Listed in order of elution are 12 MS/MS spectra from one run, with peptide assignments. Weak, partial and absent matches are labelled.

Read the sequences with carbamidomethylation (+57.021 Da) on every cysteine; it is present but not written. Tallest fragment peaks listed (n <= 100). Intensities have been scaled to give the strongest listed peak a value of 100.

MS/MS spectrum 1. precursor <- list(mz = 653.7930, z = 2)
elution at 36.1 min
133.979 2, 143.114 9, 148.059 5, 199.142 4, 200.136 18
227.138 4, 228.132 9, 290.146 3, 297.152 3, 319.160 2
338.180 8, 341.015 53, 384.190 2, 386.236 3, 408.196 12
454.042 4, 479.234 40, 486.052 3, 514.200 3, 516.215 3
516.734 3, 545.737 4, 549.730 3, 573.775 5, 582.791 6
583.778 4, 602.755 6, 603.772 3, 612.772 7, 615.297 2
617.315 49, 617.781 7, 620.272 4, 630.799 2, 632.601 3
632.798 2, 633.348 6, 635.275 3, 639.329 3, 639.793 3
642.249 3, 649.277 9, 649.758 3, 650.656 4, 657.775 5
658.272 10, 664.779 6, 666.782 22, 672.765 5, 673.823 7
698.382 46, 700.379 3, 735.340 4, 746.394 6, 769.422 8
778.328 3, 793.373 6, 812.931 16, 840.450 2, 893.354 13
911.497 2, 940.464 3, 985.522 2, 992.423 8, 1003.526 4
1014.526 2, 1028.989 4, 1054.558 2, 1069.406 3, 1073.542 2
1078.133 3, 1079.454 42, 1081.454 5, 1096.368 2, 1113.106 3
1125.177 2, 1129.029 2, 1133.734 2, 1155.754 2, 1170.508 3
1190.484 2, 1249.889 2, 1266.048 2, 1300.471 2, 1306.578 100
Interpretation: unassigned
Neutral mass: 1305.571 Da

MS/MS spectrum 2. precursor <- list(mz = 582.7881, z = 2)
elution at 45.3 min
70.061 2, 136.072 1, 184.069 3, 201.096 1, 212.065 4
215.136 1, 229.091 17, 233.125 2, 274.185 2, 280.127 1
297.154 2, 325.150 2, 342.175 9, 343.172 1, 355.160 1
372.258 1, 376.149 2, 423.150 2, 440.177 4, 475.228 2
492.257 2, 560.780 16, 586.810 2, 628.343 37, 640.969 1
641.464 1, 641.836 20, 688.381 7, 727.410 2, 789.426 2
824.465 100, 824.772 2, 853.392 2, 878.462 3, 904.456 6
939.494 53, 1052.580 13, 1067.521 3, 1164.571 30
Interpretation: PYDTPVPGYR
ID confidence: 90%
Matched intensity: 15% | Bond coverage: 5 of 9 | Neutral mass: 1163.562 Da
Peak labels: 233.125 = a(2), 376.149 = b(3), 475.228 = y(4)-NH3, 492.257 = y(4), 688.381 = y(6), 789.426 = y(7), 904.456 = y(8), 1067.521 = y(9), 1164.571 = parent

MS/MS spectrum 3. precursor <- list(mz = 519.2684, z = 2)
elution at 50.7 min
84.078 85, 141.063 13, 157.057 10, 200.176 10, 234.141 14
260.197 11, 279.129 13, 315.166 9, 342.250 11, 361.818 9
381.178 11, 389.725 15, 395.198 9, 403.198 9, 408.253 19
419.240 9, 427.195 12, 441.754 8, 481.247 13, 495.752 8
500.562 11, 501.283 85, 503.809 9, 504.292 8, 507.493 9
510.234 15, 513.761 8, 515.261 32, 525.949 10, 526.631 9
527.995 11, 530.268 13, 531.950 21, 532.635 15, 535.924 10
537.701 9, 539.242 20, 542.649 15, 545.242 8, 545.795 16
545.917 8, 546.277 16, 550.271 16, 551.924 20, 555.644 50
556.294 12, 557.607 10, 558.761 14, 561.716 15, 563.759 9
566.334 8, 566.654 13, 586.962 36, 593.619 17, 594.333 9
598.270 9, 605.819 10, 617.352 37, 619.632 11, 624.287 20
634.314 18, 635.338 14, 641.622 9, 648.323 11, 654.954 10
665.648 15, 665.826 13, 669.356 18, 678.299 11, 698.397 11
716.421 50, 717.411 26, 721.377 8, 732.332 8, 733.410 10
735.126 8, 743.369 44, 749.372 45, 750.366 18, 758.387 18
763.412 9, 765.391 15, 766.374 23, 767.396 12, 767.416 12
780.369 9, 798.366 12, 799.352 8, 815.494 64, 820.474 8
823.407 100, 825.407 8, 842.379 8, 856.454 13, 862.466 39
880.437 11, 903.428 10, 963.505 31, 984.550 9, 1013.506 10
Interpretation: no reliable match
Neutral mass: 1036.522 Da

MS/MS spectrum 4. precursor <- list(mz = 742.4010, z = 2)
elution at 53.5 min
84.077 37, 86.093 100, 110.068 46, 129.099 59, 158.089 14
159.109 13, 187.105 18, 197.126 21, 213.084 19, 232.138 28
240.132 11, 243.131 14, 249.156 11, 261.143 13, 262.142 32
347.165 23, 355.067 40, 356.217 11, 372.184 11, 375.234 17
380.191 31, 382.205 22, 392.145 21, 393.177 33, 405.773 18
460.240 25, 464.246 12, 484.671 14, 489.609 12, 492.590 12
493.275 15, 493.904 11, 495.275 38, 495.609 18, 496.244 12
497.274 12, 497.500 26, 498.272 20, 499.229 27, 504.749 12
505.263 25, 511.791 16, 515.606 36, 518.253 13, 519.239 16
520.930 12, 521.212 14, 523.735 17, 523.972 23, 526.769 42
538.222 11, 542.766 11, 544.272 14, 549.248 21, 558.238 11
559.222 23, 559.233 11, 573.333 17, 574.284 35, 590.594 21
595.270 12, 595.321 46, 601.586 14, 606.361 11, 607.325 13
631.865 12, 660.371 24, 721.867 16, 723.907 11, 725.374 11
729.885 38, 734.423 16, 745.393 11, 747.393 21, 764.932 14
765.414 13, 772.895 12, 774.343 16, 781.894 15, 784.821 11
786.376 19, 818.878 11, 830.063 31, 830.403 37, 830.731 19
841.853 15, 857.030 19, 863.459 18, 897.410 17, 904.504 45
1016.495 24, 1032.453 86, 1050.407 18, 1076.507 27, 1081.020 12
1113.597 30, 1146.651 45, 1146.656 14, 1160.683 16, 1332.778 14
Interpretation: unidentified
Neutral mass: 1482.787 Da

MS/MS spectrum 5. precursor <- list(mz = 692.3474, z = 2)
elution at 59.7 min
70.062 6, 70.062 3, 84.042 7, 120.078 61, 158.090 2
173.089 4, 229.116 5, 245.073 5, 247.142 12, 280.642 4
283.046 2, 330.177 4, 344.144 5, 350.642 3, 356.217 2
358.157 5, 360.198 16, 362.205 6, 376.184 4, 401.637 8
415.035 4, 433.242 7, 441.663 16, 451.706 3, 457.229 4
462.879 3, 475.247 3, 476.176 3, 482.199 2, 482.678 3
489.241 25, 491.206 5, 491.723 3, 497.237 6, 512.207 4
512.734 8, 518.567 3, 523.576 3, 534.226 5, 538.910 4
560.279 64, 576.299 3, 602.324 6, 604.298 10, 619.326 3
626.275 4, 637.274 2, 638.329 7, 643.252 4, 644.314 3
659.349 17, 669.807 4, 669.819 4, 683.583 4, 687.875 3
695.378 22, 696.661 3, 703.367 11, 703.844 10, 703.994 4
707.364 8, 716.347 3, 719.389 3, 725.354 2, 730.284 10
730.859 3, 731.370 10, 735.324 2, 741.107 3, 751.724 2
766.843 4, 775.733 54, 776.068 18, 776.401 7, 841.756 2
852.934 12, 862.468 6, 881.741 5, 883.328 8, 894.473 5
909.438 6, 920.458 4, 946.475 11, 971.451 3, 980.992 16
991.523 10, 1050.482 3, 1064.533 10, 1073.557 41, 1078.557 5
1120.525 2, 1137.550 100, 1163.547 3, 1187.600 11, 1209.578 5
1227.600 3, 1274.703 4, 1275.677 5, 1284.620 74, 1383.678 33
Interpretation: VFLDEVVAEANR with a sodium ion in place of a proton (+21.982 Da) (unlocalised)
ID confidence: 90%
Neutral mass: 1382.680 Da
Peak labels: 158.090 = y(1)-NH3, 229.116 = int(EV), 247.142 = b(2), 330.177 = y(6)^2+, 360.198 = y(3), 489.241 = y(4), 497.237 = b(4), 512.734 = y(9)^2+, 560.279 = y(5), 626.275 = b(5), 659.349 = y(6), 725.354 = b(6), 1120.525 = y(10)-NH3, 1137.550 = y(10), 1209.578 = b(11), 1284.620 = y(11), 1383.678 = parent

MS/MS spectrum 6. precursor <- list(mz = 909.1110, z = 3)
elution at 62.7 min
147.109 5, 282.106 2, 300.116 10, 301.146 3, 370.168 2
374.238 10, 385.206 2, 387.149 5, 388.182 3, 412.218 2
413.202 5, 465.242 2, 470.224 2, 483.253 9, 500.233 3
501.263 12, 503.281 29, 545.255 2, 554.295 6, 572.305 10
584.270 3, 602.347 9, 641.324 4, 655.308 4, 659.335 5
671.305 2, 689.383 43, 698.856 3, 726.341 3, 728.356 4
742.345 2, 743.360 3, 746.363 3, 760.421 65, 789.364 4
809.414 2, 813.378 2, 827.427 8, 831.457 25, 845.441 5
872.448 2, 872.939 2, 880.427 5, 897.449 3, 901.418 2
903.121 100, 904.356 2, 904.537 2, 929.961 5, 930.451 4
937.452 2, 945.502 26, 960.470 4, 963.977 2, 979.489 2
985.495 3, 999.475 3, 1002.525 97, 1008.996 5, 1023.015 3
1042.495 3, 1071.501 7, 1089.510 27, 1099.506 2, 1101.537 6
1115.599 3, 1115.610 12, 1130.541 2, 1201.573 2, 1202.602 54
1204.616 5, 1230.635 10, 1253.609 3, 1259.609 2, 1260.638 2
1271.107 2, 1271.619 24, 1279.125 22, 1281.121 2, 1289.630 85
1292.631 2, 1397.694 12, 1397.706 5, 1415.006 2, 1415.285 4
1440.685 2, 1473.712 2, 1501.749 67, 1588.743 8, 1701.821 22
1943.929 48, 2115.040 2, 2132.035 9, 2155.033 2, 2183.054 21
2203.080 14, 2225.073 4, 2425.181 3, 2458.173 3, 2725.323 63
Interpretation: ATGASIASSVDELSPSDLGNAASVEQVK plus a sodium ion in place of a proton (+21.982 Da), site not determined
ID confidence: 90%
Neutral mass: 2724.311 Da
Peak labels: 301.146 = b(4), 370.168 = b(5)-H2O, 374.238 = y(3), 388.182 = b(5), 483.253 = b(6)-H2O, 501.263 = b(6), 503.281 = y(4), 554.295 = b(7)-H2O, 572.305 = b(7), 602.347 = y(5), 641.324 = b(8)-H2O, 659.335 = b(8), 689.383 = y(6), 728.356 = b(9)-H2O, 746.363 = b(9), 760.421 = y(7), 827.427 = b(10)-H2O, 831.457 = y(8), 845.441 = b(10), 903.121 = parent-H2O^3+, 945.502 = y(9), 960.470 = b(11), 985.495 = y(10)-NH3, 1002.525 = y(10), 1071.501 = b(12)-H2O, 1089.510 = b(12), 1115.610 = y(11), 1202.602 = b(13), 1271.619 = b(14)-H2O, 1289.630 = b(14), 1473.712 = b(16), 2225.073 = y(22), 2425.181 = y(24), 2725.323 = parent

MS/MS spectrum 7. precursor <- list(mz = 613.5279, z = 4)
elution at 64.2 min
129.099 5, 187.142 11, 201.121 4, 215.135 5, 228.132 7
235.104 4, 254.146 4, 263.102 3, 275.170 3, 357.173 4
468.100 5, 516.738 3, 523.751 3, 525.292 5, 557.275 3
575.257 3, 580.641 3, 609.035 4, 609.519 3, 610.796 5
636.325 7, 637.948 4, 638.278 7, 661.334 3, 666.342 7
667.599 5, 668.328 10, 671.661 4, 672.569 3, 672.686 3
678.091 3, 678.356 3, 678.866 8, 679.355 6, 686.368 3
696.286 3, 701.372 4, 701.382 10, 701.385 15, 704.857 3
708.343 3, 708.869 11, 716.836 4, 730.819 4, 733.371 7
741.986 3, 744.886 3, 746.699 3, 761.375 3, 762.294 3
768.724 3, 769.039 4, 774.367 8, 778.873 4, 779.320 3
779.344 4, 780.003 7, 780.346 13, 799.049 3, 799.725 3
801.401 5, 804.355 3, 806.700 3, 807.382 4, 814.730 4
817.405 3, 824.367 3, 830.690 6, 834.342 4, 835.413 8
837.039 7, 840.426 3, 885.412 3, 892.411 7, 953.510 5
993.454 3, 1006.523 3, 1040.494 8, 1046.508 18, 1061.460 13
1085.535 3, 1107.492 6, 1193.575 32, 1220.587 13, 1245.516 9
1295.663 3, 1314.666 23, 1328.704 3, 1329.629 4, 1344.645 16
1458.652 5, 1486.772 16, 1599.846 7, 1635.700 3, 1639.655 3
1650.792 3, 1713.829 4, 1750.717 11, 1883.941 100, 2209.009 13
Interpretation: none found
Neutral mass: 2450.082 Da

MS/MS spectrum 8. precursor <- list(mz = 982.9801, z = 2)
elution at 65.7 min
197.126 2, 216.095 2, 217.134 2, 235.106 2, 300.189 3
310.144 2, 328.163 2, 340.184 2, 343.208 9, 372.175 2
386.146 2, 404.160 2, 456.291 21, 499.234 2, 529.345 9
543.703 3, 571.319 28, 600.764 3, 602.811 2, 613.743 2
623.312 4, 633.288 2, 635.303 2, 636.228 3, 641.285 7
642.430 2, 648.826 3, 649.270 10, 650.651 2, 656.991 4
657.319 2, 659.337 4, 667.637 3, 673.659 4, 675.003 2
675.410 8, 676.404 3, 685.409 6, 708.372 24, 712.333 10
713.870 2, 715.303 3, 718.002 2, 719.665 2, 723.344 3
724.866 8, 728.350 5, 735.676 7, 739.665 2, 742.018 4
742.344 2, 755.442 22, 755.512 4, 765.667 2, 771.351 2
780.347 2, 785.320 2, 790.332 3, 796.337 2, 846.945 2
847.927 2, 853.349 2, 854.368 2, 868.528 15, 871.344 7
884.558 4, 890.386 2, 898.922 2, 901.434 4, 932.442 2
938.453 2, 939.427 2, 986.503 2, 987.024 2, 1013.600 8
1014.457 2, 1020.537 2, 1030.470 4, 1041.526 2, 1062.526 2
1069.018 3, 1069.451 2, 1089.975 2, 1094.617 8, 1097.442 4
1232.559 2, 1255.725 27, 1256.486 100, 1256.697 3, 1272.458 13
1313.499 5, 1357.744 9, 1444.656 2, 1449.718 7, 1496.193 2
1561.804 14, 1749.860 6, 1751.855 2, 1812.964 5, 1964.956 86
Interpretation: none found
Neutral mass: 1963.946 Da

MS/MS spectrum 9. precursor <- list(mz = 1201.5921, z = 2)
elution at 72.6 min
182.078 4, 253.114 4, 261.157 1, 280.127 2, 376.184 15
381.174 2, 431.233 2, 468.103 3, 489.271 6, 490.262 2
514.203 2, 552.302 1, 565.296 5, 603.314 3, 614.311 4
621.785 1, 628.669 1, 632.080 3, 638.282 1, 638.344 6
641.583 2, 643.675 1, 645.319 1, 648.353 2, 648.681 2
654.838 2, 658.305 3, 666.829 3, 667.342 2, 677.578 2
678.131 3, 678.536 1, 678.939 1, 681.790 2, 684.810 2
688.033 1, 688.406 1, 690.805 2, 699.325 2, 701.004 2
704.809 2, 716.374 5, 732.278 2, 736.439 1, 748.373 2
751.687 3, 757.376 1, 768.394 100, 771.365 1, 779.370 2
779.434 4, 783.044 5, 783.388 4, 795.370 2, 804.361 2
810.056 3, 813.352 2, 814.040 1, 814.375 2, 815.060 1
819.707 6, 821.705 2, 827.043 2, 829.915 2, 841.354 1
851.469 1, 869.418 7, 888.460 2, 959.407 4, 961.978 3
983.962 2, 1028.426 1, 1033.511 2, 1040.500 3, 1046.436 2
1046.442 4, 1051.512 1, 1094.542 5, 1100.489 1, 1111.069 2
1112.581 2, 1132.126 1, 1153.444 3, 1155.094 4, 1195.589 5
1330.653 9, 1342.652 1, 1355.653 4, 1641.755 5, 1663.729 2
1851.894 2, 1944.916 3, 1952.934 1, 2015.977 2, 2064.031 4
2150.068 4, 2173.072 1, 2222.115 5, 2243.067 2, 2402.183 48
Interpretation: DHNFMSVQSPVATNLPLAVGAAY
ID confidence: 90%
Matched intensity: 21% | Bond coverage: 11 of 22 | Neutral mass: 2401.170 Da
Peak labels: 253.114 = y(2), 381.174 = y(4), 514.203 = b(4), 621.785 = b(11)^2+, 699.325 = b(13)-NH3^2+, 732.278 = b(6), 959.407 = b(8), 961.978 = b(18)^2+, 1028.426 = b(9)-H2O, 1046.436 = b(9), 1111.069 = b(22)^2+, 1641.755 = b(15), 1851.894 = b(17), 2150.068 = b(21), 2402.183 = parent

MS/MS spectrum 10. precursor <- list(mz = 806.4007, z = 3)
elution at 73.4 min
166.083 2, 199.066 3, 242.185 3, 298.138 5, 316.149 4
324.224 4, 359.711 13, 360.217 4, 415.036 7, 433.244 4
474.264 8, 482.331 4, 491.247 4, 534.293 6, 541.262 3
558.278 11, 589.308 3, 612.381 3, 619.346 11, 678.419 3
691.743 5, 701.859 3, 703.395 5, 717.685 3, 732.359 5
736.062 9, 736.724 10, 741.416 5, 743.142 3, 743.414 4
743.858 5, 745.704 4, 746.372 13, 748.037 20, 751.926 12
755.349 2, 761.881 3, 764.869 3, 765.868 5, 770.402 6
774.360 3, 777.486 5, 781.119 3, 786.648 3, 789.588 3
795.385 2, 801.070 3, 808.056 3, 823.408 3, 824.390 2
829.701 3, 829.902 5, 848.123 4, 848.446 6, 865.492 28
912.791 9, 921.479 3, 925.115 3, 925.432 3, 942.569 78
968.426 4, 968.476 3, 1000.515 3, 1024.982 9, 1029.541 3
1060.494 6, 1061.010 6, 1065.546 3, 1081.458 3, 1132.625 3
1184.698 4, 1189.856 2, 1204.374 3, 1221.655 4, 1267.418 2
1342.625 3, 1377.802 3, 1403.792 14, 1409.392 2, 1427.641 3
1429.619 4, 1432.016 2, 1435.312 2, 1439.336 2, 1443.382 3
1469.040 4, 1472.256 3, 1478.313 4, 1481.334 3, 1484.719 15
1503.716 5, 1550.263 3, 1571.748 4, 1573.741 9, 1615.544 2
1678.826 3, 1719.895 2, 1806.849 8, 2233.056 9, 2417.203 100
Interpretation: not identified
Neutral mass: 2416.180 Da

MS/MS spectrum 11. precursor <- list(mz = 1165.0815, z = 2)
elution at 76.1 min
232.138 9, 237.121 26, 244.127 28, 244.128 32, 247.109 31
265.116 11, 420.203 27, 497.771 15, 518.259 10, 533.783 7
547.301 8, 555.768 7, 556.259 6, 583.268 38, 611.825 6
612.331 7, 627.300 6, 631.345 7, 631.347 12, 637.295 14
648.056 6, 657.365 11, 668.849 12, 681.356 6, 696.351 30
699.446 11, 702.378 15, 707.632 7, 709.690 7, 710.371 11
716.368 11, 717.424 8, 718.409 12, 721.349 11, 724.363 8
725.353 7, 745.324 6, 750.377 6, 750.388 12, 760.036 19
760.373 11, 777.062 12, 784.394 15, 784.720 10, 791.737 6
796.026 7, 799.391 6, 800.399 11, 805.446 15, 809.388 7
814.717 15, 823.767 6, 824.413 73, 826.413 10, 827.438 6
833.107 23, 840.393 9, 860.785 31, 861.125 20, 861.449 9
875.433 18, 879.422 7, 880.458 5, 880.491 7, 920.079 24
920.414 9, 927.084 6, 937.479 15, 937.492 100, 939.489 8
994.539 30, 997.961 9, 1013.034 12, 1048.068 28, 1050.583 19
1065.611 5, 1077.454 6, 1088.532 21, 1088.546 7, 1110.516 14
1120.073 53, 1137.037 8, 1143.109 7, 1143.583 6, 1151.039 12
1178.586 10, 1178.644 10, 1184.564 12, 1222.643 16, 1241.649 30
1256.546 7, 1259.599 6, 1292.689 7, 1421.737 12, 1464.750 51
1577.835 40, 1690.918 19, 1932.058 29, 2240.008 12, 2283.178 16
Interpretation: AIADFIGPEIDVPAPDVYTTPQ
ID confidence: 40%
Other possibilities: none of these (60%)
Neutral mass: 2328.148 Da
Peak labels: 244.128 = y(2), 518.259 = b(5), 631.345 = b(6), 1088.532 = y(10), 1241.649 = b(12)

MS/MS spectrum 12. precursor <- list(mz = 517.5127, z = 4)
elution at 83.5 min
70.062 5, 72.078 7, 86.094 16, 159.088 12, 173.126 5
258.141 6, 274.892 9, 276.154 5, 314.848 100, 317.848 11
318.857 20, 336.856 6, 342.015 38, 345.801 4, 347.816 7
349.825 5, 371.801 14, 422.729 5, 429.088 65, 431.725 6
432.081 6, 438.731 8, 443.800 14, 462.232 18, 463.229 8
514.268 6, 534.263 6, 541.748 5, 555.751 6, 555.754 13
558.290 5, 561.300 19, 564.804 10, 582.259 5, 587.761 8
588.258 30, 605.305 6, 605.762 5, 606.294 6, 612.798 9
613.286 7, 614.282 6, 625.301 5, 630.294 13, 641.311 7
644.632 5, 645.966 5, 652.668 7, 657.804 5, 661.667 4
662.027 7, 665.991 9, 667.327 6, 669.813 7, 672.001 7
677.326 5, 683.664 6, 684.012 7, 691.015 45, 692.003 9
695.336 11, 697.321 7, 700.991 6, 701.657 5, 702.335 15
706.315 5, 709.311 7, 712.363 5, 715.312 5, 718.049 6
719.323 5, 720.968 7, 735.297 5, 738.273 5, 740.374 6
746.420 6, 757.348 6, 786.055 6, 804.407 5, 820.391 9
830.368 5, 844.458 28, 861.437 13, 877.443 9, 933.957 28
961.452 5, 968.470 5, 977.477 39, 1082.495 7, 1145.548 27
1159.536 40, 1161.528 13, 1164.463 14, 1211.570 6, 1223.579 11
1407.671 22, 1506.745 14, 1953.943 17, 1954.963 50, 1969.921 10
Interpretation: ISNITDVLSELPSVVWEK with a calcium ion in place of two protons (+37.947 Da); the site is not settled
ID confidence: 90%
Neutral mass: 2066.022 Da
Peak labels: 86.094 = imm L/I, 173.126 = a(2), 258.141 = y(2)-H2O, 276.154 = y(2), 422.729 = y(7)^2+, 462.232 = y(3), 514.268 = int(VVWE), 561.300 = y(4), 606.294 = y(10)^2+, 712.363 = y(12)^2+, 820.391 = y(14)^2+, 844.458 = y(7), 933.957 = y(16)^2+, 968.470 = y(17)-H2O^2+, 977.477 = y(17)^2+, 1211.570 = y(10), 1223.579 = b(11), 1407.671 = b(13), 1506.745 = b(14), 1953.943 = y(17)

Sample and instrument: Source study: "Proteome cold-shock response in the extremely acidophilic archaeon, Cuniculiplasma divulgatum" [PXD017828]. Sample origin: Cuniculiplasma divulgatum. Conditions of this sample: strain: S5 (JCM 30642T); material: cells; medium: modified DSMZ medium 88. Proteolysis was carried out with trypsin.